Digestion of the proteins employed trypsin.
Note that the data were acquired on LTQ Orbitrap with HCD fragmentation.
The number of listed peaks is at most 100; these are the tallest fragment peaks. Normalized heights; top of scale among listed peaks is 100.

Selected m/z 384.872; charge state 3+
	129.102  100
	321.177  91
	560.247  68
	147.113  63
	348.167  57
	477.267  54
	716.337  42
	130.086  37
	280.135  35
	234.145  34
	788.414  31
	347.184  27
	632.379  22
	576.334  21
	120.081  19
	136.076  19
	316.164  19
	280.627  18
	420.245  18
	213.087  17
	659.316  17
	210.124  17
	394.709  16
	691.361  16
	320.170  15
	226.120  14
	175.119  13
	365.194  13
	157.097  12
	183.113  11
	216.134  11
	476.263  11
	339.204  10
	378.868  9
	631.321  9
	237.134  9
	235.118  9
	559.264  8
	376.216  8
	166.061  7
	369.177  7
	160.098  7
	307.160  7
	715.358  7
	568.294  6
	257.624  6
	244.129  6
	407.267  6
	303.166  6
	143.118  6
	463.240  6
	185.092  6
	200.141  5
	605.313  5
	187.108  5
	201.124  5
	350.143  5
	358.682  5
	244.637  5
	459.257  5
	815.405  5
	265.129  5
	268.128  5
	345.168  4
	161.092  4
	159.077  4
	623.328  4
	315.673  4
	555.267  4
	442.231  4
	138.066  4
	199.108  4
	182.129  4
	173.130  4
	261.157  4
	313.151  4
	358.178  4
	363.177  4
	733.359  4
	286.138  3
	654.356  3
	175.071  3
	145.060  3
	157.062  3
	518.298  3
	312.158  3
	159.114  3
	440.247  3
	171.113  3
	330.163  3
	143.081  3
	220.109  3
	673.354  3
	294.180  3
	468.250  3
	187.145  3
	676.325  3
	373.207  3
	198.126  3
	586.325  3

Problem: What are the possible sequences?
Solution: QVHPDVGVSSK, probability 99%

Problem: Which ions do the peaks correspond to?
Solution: 147.113: y1 +K | 234.145: y2 +S | 321.177: y3 +S | 161.092: y3²⁺ | 420.245: y4 +V | 477.267: y5 +G | 576.334: y6 +V | 691.361: y7 +D | 788.414: y8 +P | 394.709: y8²⁺ | 463.240: y9²⁺ +H | 365.194: b3 +QVH | 733.359: b7 | 129.102: y1-H2O | 130.086: y1-NH3 | 216.134: y2-H2O | 303.166: y3-H2O | 459.257: y5-H2O | 673.354: y7-H2O | 210.124: b2-H2O | 347.184: b3-H2O | 348.167: b3-NH3 | 559.264: b5-H2O | 560.247: b5-NH3 | 280.135: b5-H2O²⁺ | 280.627: b5-NH3²⁺ | 659.316: b6-NH3 | 330.163: b6-NH3²⁺ | 715.358: b7-H2O | 716.337: b7-NH3 | 358.178: b7-H2O²⁺ | 815.405: b8-NH3 | 200.141: a2 | 378.868: p-H2O³⁺ | 157.062: int SS-H2O | 157.097: int VG | 159.114: int VS-CO | 175.071: int SS | 185.092: int PD-CO | 187.108: int VS | 213.087: int PD | 226.120: int GVS-H2O | 235.118: int HP | 237.134: int VH | 244.129: int GVS | 312.158: int PDV | 350.143: int HPD | 369.177: int PDVG

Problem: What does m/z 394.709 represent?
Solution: m/z 394.709 is labelled y8²⁺, which refers to the last 8 residues (PDVGVSSK), charge 2+.

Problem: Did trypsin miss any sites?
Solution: Zero.